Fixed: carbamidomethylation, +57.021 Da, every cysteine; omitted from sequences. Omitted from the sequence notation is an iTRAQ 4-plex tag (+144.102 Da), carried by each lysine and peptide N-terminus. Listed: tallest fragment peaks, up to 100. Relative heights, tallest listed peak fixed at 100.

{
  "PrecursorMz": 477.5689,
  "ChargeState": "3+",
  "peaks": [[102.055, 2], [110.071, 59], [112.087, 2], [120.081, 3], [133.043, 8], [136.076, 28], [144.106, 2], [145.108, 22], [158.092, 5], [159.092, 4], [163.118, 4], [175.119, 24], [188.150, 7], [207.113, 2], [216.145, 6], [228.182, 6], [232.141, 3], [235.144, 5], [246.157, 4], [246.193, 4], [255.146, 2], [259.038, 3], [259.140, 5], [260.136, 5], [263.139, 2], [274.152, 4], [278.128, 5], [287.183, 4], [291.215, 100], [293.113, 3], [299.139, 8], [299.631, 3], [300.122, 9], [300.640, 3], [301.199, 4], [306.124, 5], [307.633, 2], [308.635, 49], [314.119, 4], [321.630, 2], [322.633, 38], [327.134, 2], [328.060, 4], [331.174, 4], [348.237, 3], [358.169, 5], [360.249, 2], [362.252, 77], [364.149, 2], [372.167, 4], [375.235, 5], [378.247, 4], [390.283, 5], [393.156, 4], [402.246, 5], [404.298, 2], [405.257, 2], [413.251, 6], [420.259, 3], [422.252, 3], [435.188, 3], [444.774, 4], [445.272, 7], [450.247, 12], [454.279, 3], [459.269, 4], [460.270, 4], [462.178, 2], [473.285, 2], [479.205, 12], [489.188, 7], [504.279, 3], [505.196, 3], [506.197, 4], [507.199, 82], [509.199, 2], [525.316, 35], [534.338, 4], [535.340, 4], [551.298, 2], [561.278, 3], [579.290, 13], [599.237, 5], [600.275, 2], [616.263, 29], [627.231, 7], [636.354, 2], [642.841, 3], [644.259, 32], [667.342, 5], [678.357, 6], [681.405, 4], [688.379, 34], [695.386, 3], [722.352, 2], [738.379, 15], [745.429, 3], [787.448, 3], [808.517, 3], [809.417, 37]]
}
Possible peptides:
1. CSN(+0.98)HVYYAK (75%)
Observed mass: 1429.685 Da
Assigned peaks:
- H immonium, 110.071
- C(cam) immonium, 133.043
- Y immonium, 136.076
- intact tag, 145.108
- internal VY-CO, 235.144
- internal VY, 263.139
- y1, 291.215
- internal YY-CO, 299.139
- b4-NH3(2+), 314.119
- b4(2+), 322.633
- internal YY, 327.134
- y2, 362.252
- b5(2+), 372.167
- a3, 479.205
- b3-H2O, 489.188
- b3, 507.199
- y3, 525.316
- a4, 616.263
- b4-NH3, 627.231
- b4, 644.259
- y4, 688.379
- y5, 787.448

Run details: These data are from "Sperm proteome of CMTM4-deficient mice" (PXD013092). The analysed material came from Mus musculus. Conditions of this sample: material: sperm; itraq mix: Cmtm4 knockout and wild type. Protease: trypsin. Measured on Q Exactive.